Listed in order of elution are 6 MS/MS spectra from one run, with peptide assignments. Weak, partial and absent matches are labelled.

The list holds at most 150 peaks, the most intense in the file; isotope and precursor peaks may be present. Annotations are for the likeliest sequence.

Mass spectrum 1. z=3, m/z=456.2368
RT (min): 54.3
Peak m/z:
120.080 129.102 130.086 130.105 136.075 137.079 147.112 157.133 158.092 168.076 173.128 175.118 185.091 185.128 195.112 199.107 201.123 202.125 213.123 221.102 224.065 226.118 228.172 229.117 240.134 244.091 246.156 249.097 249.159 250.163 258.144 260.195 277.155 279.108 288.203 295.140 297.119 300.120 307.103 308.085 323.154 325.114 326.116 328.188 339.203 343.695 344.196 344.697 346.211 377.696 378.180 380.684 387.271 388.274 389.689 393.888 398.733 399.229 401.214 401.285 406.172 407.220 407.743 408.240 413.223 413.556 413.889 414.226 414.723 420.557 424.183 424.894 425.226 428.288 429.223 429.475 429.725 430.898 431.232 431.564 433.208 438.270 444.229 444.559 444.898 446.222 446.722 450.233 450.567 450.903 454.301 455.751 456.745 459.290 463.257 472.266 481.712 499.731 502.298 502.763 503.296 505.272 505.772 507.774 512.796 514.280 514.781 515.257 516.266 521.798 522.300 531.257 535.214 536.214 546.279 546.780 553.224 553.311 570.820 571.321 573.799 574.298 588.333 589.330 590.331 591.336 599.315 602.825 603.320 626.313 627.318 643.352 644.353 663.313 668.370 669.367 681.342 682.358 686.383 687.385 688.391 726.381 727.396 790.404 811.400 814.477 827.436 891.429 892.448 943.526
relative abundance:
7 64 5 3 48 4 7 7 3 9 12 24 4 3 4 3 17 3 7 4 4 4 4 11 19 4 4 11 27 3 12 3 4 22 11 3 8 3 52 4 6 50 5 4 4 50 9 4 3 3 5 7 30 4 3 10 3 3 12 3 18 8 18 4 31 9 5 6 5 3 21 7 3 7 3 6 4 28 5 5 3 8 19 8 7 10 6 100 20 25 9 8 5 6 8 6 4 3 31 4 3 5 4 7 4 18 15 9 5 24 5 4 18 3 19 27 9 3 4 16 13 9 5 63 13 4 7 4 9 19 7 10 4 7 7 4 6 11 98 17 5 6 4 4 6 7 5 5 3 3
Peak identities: no ion series assigned
Possible peptides: no peptide assigned

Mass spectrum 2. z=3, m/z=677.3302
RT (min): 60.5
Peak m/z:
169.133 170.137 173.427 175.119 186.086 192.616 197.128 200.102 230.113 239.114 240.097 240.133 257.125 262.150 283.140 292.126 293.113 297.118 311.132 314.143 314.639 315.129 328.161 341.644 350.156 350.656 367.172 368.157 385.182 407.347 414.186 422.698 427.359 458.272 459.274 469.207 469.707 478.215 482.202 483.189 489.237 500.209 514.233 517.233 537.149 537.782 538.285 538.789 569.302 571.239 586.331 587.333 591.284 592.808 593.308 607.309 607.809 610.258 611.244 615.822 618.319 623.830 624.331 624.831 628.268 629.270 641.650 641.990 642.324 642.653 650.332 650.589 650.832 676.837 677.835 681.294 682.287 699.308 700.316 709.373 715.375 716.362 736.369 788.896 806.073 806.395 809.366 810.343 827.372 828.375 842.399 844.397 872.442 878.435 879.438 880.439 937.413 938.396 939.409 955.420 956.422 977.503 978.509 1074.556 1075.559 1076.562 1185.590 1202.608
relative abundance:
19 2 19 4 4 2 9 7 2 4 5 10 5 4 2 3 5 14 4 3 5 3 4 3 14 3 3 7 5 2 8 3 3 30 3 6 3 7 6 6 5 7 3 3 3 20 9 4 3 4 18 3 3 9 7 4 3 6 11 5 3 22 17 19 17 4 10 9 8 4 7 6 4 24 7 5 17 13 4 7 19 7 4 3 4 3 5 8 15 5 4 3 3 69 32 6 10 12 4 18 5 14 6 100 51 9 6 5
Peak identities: 175.119 y1 +R; 262.150 y2 +S; 458.272 y4 +PV; 586.331 y5 +Q; 715.375 y6 +E; 878.435 y7 +Y; 977.503 y8 +V; 1074.556 y9 +P; 537.782 y9++; 1202.608 y10 +Q; 186.086 b2 +QG; 314.143 b3 +Q; 385.182 b4 +A; 500.209 b5 +D; 628.268 b6 +Q; 699.308 b7 +A; 955.420 b9 +QQ; 569.302 y5-NH3; 1185.590 y10-NH3; 592.808 y10-H2O++; 297.118 b3-NH3; 367.172 b4-H2O; 368.157 b4-NH3; 482.202 b5-H2O; 610.258 b6-H2O; 611.244 b6-NH3; 681.294 b7-H2O; 810.343 b8-NH3; 937.413 b9-H2O; 938.396 b9-NH3; 169.133 int PV-CO; 197.128 int PV; 200.102 int QA; 257.125 int QQ; 293.113 int YE; 315.129 int QAD; 328.161 int QAQ; 489.237 int PVYE; 170.137 int PV-CO 13C; 459.274 y4 13C; 538.285 y9++ 13C; 538.789 y9++ 13C2; 587.333 y5 13C; 593.308 y10-H2O++ 13C; 629.270 b6 13C; 700.316 b7 13C; 879.438 y7 13C; 880.439 y7 13C2; 956.422 b9 13C; 978.509 y8 13C; 1075.559 y9 13C; 1076.562 y9 13C2
Possible peptides:
1. QGQADQAQQPVYEQPVSR via the M+1 peak - 99%
Elemental formula: C85H133N27O31
Monoisotopic mass: 2027.9661 Da
Matched intensity: 64%
Bond coverage: 15 of 17

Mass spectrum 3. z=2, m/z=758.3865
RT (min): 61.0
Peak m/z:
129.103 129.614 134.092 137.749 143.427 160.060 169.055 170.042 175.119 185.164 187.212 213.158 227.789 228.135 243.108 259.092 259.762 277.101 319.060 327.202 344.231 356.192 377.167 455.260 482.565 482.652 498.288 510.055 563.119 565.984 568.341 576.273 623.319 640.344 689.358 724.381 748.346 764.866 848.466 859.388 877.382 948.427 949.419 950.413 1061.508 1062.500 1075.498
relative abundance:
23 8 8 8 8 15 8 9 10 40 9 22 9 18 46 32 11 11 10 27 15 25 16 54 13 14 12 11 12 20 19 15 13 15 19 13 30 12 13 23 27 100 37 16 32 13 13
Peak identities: no ion series assigned
Possible peptides: not identified

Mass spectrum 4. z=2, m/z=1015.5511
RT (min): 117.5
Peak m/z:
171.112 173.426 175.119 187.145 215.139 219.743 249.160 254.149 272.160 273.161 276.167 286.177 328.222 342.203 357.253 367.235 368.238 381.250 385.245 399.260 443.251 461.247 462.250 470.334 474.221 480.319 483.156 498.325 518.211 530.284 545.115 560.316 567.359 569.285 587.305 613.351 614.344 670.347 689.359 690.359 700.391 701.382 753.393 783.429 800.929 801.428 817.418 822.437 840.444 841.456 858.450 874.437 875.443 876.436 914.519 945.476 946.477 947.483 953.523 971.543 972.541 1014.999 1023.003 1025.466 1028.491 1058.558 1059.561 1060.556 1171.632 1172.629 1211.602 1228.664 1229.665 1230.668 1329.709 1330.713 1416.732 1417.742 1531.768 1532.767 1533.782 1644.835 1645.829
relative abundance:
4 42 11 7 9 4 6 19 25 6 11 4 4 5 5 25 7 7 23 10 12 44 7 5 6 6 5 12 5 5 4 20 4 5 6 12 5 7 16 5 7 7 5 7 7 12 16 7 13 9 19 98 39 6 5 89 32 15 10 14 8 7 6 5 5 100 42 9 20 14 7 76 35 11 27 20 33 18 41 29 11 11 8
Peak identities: 175.119 y1 +R; 276.167 y2 +T; 461.247 y4 +GQ; 560.316 y5 +V; 689.359 y6 +E; 817.418 y7 +Q; 874.437 y8 +G; 945.476 y9 +A; 1058.558 y10 +L; 1171.632 y11 +I; 1228.664 y12 +G; 1329.709 y13 +T; 1416.732 y14 +S; 1531.768 y15 +D; 1644.835 y16 +L; 171.112 b2 +AV; 272.160 b3 +T; 385.245 b4 +L; 498.325 b5 +L; 613.351 b6 +D; 700.391 b7 +S; 801.428 b8 +T; 858.450 b9 +G; 971.543 b10 +I; 254.149 b3-H2O; 367.235 b4-H2O; 480.319 b5-H2O; 783.429 b8-H2O; 840.444 b9-H2O; 953.523 b10-H2O; 470.334 a5; 187.145 int TL-CO; 215.139 int TL; 328.222 int TLL; 342.203 int LLD; 443.251 int TLLD; 273.161 b3 13C; 368.238 b4-H2O 13C; 462.250 y4 13C; 690.359 y6 13C; 875.443 y8 13C; 946.477 y9 13C; 947.483 y9 13C2; 972.541 b10 13C; 1059.561 y10 13C; 1060.556 y10 13C2; 1172.629 y11 13C; 1229.665 y12 13C; 1230.668 y12 13C2; 1330.713 y13 13C; 1417.742 y14 13C; 1532.767 y15 13C; 1533.782 y15 13C2; 1645.829 y16 13C
Possible peptides:
1. AVTLLDSTGILAGQEVGQTR via the M+1 peak - 99%
Elemental formula: C86H149N25O31
Monoisotopic mass: 2028.0851 Da
Matched intensity: 85%
Bond coverage: 17 of 19

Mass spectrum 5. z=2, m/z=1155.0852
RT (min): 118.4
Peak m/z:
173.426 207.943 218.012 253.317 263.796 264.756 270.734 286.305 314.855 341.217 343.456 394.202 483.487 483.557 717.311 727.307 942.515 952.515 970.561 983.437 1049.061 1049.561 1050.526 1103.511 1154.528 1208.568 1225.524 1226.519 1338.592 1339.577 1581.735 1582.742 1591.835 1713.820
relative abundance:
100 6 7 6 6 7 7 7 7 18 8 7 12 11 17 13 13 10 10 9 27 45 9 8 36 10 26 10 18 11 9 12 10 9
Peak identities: 727.307 y6; 983.437 y9 +GQA; 1225.524 y12 +GNA; 1338.592 y13 +L; 1581.735 y16 +SGV; 341.217 b3 +IIN; 970.561 b10; 1226.519 y12 13C; 1582.742 y16 13C
Possible peptides:
1. IINISSVSGVLGNAGQANYC[+58.0055]AAK via the M+1 peak - 90%

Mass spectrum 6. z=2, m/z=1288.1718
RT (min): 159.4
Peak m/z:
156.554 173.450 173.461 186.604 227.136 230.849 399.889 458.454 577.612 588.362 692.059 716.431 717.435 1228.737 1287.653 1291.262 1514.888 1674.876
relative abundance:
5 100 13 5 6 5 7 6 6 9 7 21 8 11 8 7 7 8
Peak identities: 588.362 y6; 716.431 y8 +GA; 1228.737 y13; 1674.876 y17; 717.435 y8 13C
Possible peptides:
1. SIIGEGTEIC[+58.0055]GEVVNSVIGAGVTIAK via the M+1 peak - 60%
2. other - 40%

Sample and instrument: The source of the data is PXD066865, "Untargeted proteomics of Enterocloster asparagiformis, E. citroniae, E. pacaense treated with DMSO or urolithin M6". Anaerobic cultures treated 4 h with 50 µM urolithin M6 or DMSO; cells pelleted, PBS-washed, sonicated in Tris/NaCl lysis buffer with protease inhibitors; soluble proteins analysed by untargeted LC-MS/MS on an Orbitrap Fusion. Sample conditions: material: cell lysate; treatment: vehicle (DMSO); time: 4 h. Proteins were proteolysed with trypsin. Acquisition was done on Orbitrap Fusion.